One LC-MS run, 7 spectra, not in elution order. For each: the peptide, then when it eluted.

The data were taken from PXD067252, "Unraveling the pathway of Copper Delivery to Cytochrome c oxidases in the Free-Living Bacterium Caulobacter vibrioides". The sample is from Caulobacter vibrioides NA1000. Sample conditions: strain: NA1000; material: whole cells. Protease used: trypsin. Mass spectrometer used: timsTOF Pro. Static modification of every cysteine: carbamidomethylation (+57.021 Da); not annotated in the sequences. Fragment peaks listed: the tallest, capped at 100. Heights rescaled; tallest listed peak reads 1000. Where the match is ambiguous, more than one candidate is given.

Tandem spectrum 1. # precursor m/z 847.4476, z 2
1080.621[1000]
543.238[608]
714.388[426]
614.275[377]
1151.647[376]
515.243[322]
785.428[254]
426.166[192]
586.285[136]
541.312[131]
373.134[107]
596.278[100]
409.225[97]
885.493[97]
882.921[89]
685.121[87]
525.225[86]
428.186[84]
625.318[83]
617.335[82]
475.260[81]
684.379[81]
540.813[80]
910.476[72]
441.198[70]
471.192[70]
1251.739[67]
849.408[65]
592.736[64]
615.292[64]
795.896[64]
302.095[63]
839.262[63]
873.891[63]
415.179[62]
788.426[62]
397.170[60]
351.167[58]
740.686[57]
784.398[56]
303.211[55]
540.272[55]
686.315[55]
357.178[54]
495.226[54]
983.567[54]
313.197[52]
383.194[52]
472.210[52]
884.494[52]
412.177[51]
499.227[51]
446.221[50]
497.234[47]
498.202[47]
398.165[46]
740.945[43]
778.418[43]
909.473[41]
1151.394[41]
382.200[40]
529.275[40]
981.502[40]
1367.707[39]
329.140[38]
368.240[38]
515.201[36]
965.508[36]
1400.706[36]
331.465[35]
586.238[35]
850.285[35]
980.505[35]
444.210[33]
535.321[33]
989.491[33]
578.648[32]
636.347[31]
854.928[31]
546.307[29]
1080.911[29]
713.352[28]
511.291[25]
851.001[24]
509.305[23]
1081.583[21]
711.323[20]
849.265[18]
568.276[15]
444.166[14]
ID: AAGEDVAPVVAPAAGDKR
Reliability: 99%
Assignments: {"1080.62": "y11", "543.24": "b6", "714.39": "y7", "614.28": "b7", "1151.65": "y12", "515.24": "a6", "785.43": "y8", "426.17": "b5-H2O", "586.29": "a7", "373.13": "int(AGED)", "596.28": "b7-H2O", "525.23": "b6-H2O", "617.34": "y6", "475.26": "y4", "540.81": "y11++", "302.10": "int(GED)", "415.18": "int(EDVA)", "303.21": "y2", "983.57": "y10", "383.19": "int(DVAP)", "884.49": "y9", "909.47": "b10", "529.28": "y5-NH3", "981.50": "b11 iso1", "329.14": "b4", "980.51": "b11", "535.32": "int(PVVAPA)", "546.31": "y5", "711.32": "b8", "444.17": "b5"}
RT: 24.9 min

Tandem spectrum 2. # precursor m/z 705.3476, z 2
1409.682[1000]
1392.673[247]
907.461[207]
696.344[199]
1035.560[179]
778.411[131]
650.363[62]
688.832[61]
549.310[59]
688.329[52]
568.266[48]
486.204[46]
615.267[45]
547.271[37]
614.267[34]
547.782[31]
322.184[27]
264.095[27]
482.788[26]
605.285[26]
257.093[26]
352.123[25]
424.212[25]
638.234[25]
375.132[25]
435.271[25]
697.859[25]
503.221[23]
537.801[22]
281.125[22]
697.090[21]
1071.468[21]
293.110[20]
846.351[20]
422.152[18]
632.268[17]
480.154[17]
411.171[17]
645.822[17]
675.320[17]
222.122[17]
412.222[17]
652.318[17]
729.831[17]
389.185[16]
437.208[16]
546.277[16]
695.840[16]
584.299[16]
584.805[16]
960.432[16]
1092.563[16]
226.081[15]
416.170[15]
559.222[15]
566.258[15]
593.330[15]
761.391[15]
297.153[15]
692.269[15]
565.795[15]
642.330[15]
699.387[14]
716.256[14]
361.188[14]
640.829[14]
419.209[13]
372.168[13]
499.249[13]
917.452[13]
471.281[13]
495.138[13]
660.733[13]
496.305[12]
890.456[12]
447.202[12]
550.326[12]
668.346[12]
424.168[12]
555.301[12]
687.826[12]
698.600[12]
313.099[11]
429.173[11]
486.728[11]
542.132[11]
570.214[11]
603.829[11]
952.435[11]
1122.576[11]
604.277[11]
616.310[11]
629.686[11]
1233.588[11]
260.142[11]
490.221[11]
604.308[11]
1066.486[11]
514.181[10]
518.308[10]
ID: ENMKEQTNIFR
Reliability: 99%
Assignments: {"1409.68": "p", "907.46": "y7", "696.34": "p-H2O++", "1035.56": "y8", "778.41": "y6", "650.36": "y5", "549.31": "y4", "486.20": "b4-NH3", "614.27": "b5-H2O", "322.18": "y2", "375.13": "b3", "435.27": "y3", "503.22": "b4", "1071.47": "b9-NH3", "632.27": "b5", "389.19": "int(MKE)", "226.08": "b2-H2O", "761.39": "y6-NH3", "640.83": "y10++", "604.28": "a5"}
RT: 24.7 min

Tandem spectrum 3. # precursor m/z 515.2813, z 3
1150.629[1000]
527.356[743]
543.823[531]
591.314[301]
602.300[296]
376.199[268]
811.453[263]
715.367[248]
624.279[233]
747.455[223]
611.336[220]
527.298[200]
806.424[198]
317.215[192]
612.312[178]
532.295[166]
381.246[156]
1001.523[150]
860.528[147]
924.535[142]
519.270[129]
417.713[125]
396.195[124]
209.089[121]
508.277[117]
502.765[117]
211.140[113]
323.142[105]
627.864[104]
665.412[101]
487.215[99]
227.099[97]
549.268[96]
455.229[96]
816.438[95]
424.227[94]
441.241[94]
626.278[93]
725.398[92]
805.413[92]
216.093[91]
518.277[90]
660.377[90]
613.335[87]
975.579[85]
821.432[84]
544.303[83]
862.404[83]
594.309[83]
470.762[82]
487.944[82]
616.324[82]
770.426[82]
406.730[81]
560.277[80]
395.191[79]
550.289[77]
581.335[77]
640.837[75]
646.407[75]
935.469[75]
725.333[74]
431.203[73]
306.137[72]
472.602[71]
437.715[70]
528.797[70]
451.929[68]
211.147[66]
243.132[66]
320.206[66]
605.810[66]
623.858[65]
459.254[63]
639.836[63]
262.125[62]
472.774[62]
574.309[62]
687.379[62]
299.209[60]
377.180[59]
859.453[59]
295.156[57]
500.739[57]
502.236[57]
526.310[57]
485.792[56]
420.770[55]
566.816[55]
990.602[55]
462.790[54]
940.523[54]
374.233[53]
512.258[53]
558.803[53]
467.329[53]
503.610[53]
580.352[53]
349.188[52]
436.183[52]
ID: QPPAPEIM[+15.9949]HPLVAK
Reliability: 99%
Assignments: {"1150.63": "y10", "527.36": "y5", "602.30": "b6-H2O", "376.20": "b4-H2O", "811.45": "y7", "715.37": "b7-H2O", "624.28": "int(PEIM[+15.9949]H)", "747.46": "y7-CH4SO", "611.34": "y11++", "527.30": "y9++", "317.22": "y3", "924.54": "y8", "209.09": "b2-NH3", "508.28": "int(PAPEI)", "549.27": "b10-NH3++", "862.40": "b8-H2O", "395.19": "int(PAPE)", "605.81": "b11-NH3++", "299.21": "y3-H2O", "377.18": "b4-NH3", "500.74": "b9-NH3++", "566.82": "y10-H2O++"}
RT: 27.1 min

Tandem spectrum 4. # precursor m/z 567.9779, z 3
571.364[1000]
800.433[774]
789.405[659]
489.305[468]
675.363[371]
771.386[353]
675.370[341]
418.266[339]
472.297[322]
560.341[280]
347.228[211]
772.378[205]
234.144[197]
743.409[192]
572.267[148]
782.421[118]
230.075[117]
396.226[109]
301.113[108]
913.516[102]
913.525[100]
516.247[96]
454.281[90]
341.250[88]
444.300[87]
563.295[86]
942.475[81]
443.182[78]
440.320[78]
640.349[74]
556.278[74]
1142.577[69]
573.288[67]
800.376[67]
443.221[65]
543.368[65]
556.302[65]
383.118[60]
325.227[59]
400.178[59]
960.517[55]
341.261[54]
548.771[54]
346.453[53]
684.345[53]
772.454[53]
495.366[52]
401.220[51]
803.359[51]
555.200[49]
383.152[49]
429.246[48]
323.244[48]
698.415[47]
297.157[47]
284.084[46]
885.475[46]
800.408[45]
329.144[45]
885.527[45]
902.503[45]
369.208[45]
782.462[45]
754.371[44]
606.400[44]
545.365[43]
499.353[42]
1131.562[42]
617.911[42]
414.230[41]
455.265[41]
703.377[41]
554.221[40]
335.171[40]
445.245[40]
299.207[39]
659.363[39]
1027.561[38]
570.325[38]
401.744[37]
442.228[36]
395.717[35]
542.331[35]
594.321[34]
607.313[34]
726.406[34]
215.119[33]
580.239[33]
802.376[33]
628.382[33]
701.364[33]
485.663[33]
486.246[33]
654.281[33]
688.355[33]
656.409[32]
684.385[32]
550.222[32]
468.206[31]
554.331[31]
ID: KVLMVGDGLNDAAALSK
Reliability: 99%
Assignments: {"571.36": "b5", "800.43": "b8", "789.41": "y8", "489.31": "y5", "771.39": "y8-H2O", "675.37": "y7", "418.27": "y4", "472.30": "b4", "560.34": "y6", "347.23": "y3", "772.38": "y8-NH3", "234.14": "y2", "743.41": "b7", "782.42": "b8-H2O", "230.08": "int(ND)", "301.11": "int(NDA)", "913.52": "b9", "454.28": "b4-H2O", "341.25": "b3", "444.30": "a4", "563.30": "b11-NH3++", "942.48": "y10-NH3", "1142.58": "b11", "543.37": "a5", "401.22": "int(LMVG)", "323.24": "b3-H2O", "885.48": "y9-NH3", "329.14": "int(VGDG)", "885.53": "a9", "902.50": "y9", "1131.56": "y12", "455.27": "b4-NH3", "1027.56": "b10", "542.33": "y6-H2O", "607.31": "b12++", "628.38": "b6", "554.33": "b5-NH3"}
RT: 34.9 min

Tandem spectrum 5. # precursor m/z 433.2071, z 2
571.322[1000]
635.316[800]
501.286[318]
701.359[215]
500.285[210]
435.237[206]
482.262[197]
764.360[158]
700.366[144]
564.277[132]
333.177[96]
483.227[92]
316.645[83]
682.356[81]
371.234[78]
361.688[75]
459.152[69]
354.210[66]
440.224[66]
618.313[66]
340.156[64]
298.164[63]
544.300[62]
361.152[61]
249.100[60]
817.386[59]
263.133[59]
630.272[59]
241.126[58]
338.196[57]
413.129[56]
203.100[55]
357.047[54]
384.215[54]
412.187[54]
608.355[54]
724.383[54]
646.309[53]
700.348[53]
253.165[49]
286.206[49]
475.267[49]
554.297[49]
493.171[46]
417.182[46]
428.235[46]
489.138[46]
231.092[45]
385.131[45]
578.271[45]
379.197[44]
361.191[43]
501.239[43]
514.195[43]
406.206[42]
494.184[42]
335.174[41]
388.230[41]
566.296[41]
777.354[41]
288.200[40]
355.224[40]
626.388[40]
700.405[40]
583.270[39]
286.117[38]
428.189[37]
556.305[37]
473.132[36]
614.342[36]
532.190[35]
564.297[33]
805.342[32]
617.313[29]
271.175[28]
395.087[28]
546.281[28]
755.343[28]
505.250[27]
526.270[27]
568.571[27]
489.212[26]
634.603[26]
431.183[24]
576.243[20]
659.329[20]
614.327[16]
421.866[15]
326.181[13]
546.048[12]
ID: TEAEM[+15.9949]LR
Reliability: 99%
Assignments: {"571.32": "y5-CH4SO", "635.32": "y5", "500.29": "y4-CH4SO", "435.24": "y3", "764.36": "y6", "564.28": "y4", "203.10": "a2", "288.20": "y2", "617.31": "y5-H2O", "271.18": "y2-NH3", "546.28": "y4-H2O", "431.18": "b4"}
RT: 20.1 min

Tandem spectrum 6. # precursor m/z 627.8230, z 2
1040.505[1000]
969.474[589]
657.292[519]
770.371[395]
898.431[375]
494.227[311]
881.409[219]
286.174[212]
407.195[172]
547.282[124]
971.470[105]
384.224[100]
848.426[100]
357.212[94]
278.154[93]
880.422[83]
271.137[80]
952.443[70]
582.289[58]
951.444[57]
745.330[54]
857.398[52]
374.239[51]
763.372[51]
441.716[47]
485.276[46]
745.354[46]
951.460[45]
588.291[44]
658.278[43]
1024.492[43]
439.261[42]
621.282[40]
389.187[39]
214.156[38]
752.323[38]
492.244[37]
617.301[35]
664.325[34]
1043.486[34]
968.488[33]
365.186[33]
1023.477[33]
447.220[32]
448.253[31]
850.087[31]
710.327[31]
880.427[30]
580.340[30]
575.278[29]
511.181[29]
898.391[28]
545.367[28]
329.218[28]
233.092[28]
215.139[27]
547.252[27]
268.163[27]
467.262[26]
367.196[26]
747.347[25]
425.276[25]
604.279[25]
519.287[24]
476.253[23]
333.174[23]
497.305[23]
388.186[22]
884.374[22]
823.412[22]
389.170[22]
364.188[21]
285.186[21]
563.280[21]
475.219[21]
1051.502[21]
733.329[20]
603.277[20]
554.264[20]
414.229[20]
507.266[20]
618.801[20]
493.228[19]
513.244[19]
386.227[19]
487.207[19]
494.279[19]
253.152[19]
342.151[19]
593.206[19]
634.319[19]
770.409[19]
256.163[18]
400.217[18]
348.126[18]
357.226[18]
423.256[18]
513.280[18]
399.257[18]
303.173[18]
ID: TLAAQLYSEMK
Reliability: 99%
Assignments: {"1040.51": "y9", "969.47": "y8", "657.29": "y5", "770.37": "y6", "898.43": "y7", "494.23": "y4", "881.41": "y7-NH3", "286.17": "b3", "407.20": "y3", "384.22": "int(LAAQ)", "357.21": "b4", "278.15": "y2", "880.42": "y7-H2O", "952.44": "y8-NH3", "485.28": "b5", "951.46": "y8-H2O", "389.19": "y3-H2O", "492.24": "int(QLYS)", "1023.48": "y9-NH3", "580.34": "b6-H2O", "511.18": "int(YSEM)", "329.22": "a4", "215.14": "b2", "268.16": "b3-H2O", "467.26": "b5-H2O", "476.25": "int(AQLY)", "364.19": "int(LYS)", "493.23": "int(LYSE)", "256.16": "int(LAA)"}
RT: 36.5 min

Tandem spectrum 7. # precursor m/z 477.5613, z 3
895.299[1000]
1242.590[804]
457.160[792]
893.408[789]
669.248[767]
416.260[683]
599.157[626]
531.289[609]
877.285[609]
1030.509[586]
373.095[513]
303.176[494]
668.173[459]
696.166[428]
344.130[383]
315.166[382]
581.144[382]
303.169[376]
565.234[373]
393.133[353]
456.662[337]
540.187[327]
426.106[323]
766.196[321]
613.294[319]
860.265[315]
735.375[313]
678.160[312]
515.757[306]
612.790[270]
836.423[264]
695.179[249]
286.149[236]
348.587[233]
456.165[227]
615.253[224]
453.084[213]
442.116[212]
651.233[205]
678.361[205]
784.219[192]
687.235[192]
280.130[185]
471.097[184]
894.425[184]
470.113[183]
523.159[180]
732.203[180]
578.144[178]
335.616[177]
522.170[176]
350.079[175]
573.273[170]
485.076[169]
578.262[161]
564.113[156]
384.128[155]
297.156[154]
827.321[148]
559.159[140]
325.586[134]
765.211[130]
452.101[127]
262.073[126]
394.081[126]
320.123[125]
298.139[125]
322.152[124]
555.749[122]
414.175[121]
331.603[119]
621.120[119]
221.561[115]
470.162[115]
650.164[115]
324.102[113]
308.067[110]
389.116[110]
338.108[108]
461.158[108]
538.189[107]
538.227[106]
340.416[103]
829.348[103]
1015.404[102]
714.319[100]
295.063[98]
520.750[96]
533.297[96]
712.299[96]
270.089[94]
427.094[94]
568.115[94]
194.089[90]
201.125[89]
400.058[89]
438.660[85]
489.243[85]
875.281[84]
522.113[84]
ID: TSPDHGTGFDIAGR
Reliability: 99%
Assignments: {"1242.59": "y12", "416.26": "y4", "531.29": "y5", "1030.51": "y10", "303.18": "y3", "565.23": "int(PDHGTG)", "613.29": "y12-NH3++", "735.38": "y7", "515.76": "y10++", "612.79": "y12-H2O++", "836.42": "y8", "286.15": "y3-NH3", "678.36": "y6", "573.27": "y11++", "320.12": "int(GFD)", "555.75": "b11-H2O++", "538.23": "b5", "1015.40": "b10"}
RT: 25.0 min